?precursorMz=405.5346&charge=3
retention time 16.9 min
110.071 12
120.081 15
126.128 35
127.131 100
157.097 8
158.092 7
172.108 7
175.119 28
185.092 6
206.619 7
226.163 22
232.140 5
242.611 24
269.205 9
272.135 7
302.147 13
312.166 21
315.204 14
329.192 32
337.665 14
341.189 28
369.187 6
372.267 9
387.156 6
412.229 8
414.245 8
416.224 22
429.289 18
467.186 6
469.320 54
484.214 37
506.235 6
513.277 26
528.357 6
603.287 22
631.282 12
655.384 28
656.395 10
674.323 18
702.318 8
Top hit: PDRDFAPSPGR
P(correct): 99%
Close rivals: none in contention
Chemical formula: C52H79N17O17; Calculated mass: 1213.5840 Da; Explained intensity: 45%; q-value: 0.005; Precursor neutral mass: 1213.582 Da; Termini: one end was not made by the enzyme; Order not shown by the fragments: P1-R3
Peaks accounted for:
110.071 12 <unassigned>
120.081 15 <immonium F>
126.128 35 <unassigned>
127.131 100 <unassigned>
157.097 8 <unassigned>
158.092 7 <y1-NH3+>
172.108 7 <unassigned>
175.119 28 <y1+>
185.092 6 <a2+>
206.619 7 <unassigned>
226.163 22 <unassigned>
232.140 5 <y2+>
242.611 24 <b4++>
269.205 9 <unassigned>
272.135 7 <unassigned>
302.147 13 <unassigned>
312.166 21 <y3-NH3+>
315.204 14 <unassigned>
329.192 32 <y3+>
337.665 14 <unassigned>
341.189 28 <a3+>
369.187 6 <b3+>
372.267 9 <unassigned>
387.156 6 <unassigned>
412.229 8 <unassigned>
414.245 8 <unassigned>
416.224 22 <y4+>
429.289 18 <unassigned>
467.186 6 <b4-NH3+>
469.320 54 <unassigned>
484.214 37 <b4+>
506.235 6 <unassigned>
513.277 26 <y5+>
528.357 6 <unassigned>
603.287 22 <a5+>
631.282 12 <b5+>
655.384 28 <unassigned>
656.395 10 <unassigned>
674.323 18 <a6+>
702.318 8 <b6+>

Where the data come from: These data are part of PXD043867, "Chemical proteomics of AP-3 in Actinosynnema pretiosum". Organism of origin: Actinosynnema pretiosum. Mycelial lysate incubated with probe, UV 365 nm crosslinking, click to biotin-azide, streptavidin enrichment, on-bead trypsin digestion, TMT 126 (dead-YNE) / 127 (QG-YNE) labelling; nanoLC PepMap C18, Orbitrap Fusion Lumos. Sample conditions: strain: ATCC 31280; material: mycelium cell lysate; genotype: wild type; extract: photoaffinity probe pull-down, streptavidin enrichment; tmt mix: dead-YNE control probe (126) and QG-YNE AP-3 probe (127). Enzyme used for proteolysis: trypsin. For these measurements the instrument was Orbitrap Fusion Lumos and fragmentation was done by HCD.